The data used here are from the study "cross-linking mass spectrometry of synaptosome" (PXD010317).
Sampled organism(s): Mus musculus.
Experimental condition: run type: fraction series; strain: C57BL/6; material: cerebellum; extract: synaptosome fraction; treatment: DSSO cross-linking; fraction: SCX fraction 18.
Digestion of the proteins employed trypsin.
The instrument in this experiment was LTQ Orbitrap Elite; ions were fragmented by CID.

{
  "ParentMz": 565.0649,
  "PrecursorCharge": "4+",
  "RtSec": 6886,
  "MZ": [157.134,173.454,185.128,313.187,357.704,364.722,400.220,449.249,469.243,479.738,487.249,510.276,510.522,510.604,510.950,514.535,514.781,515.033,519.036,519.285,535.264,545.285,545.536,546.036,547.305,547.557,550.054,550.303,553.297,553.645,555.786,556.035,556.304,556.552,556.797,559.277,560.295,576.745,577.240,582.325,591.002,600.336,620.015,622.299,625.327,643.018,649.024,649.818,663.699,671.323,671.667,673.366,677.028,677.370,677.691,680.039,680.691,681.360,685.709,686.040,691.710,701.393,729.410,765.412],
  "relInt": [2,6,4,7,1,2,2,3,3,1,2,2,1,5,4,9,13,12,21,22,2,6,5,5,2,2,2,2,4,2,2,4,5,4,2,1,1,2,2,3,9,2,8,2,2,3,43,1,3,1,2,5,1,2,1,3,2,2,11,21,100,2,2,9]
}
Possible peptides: {"AIQSSIKPSPFSGNIYHILGK": "90%"}
Calculated mass: 2256.2267 Da; Mass error: +1.7 ppm; Explained intensity: 62%; Bonds covered: 8 of 20; From protein: Dynein axonemal assembly factor 9 (Dnaaf9, Q7TT23); Taxon: Mus musculus; Order not fixed by the main ion series: P8-S9, P10-K21
Annotated peaks: y12++ at 673.366 | y12+++ at 449.249 | y14++ at 765.412 | y14+++ at 510.604 | y16+++ at 591.002 | y17+++ at 620.015 | y18+++ at 649.024 | y19+++ at 691.710 | y19++++ at 519.036 | y20+++ at 729.410 | y20++++ at 547.305 | b2 at 185.128 | b3 at 313.187 | b4 at 400.220 | b5 at 487.249 | b6 at 600.336 | b7++ at 364.722 | b5-H2O at 469.243 | b6-H2O at 582.325 | a2 at 157.134 | y19++++ 13C at 519.285 | y20++++ 13C at 547.557